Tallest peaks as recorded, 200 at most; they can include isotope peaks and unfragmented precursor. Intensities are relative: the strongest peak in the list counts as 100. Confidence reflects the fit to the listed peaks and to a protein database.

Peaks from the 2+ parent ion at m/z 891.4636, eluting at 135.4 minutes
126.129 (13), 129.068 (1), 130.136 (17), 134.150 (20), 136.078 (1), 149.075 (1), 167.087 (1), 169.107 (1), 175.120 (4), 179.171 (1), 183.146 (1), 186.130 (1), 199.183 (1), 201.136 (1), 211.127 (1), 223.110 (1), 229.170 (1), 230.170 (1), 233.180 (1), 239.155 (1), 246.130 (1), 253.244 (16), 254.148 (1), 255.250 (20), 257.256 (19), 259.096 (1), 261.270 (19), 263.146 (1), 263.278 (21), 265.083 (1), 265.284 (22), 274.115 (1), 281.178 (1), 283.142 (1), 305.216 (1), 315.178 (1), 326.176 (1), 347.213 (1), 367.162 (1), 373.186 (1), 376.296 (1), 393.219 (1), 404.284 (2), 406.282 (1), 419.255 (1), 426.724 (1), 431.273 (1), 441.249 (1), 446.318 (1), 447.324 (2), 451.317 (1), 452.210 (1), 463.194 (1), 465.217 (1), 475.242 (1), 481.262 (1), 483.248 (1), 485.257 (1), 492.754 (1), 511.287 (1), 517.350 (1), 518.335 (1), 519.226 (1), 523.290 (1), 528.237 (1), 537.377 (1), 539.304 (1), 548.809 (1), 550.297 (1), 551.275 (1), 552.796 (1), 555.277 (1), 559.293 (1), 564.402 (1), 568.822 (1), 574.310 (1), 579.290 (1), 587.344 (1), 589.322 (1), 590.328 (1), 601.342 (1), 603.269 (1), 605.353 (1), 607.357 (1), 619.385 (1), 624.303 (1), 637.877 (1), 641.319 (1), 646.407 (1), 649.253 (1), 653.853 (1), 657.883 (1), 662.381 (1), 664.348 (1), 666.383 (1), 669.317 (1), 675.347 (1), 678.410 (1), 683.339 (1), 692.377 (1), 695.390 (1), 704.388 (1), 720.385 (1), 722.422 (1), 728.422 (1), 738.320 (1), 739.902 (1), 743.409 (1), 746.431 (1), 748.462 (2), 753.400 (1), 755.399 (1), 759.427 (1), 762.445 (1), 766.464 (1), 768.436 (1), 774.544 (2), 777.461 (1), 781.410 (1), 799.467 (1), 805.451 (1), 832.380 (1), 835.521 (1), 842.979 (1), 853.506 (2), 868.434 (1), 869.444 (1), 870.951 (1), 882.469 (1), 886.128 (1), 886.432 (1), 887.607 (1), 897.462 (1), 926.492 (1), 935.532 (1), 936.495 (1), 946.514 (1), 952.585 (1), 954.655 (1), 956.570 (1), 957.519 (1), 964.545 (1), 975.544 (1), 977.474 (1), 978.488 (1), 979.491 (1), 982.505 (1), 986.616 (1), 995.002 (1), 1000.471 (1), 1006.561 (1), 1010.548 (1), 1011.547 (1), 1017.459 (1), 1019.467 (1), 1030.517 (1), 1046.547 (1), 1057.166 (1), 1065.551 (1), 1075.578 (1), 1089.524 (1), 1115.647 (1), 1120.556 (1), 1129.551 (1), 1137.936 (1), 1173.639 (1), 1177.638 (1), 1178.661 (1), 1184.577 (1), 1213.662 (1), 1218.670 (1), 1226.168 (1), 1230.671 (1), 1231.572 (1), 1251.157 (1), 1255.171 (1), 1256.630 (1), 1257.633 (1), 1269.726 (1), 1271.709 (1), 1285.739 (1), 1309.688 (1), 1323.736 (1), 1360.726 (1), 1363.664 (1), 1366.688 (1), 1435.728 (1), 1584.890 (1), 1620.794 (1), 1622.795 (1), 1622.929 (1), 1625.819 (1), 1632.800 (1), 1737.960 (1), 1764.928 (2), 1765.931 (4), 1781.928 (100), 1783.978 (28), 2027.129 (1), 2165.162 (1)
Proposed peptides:
#1 [TMTpro]-NC[Carbamidomethyl]LLMQLEEATR (60%)
#2 none of these (40%)
Assigned peaks: precursor+ = 1781.928; tag reporter = 134.150; tag reporter = 130.136; tag reporter = 126.129; y1+ = 175.120; b3+ = 692.377; b4+ = 805.451; b5+ = 936.495; b1+ = 419.255; precursor-H2O++ = 882.469; b9+ = 1435.728; b2+ = 579.290; tag ion = 305.216; a4+ = 777.461; y8+ = 977.474; b3-NH3+ = 675.347; b6-H2O+ = 1046.547; b7+ = 1177.638; y11+ = 1363.664

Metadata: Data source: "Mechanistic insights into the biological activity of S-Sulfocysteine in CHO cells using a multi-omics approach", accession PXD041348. organism=Cricetulus griseus. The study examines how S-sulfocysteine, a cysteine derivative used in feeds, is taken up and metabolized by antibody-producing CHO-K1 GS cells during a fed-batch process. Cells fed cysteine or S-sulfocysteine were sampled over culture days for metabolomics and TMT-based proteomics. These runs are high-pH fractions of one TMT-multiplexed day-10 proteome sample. The sample was digested using trypsin. Which instrument? timsTOF Pro.